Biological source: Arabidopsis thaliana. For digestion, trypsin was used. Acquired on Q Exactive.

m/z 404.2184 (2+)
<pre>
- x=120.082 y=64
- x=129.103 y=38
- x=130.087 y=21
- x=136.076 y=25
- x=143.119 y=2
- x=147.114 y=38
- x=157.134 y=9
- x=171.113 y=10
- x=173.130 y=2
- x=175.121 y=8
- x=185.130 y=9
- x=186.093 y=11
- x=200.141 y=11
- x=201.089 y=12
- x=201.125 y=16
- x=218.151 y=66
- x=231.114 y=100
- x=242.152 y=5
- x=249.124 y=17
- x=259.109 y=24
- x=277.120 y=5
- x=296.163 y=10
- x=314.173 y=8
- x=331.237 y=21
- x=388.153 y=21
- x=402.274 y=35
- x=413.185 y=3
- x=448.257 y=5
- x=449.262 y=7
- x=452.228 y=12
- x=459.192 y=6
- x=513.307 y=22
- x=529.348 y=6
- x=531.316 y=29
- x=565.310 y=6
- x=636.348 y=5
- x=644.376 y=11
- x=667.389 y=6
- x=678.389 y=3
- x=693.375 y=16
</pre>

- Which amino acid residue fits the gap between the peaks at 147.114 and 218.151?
  The spacing comes out at 71.037. That corresponds to alanine (A), residue mass 71.037.

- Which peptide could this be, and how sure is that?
  EFEALAK [very strong]

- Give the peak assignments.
  Imm-F	120.082
y1-H2O	129.103
y1-NH3	130.087
y1	147.114
AL-CO internal	157.134
AL internal	185.130
y2-H2O	200.141
EA internal	201.089
y2-NH3	201.125
y2	218.151
a2	249.124
b2-H2O	259.109
b2	277.120
EAL-H2O internal	296.163
EAL internal	314.173
y3	331.237
b3-H2O	388.153
y4	402.274
b4-H2O	459.192
y5-H2O	513.307
y5	531.316
y6	678.389

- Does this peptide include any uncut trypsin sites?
  No.

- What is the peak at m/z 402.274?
  m/z: 402.274 | Ion: y4 | Description: the last 4 residues (ALAK), charge 1+

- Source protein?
  Flavone 3'-O-methyltransferase 1 (OMT1, Q9FK25), residues 332 to 338 (shared; other genes: 1).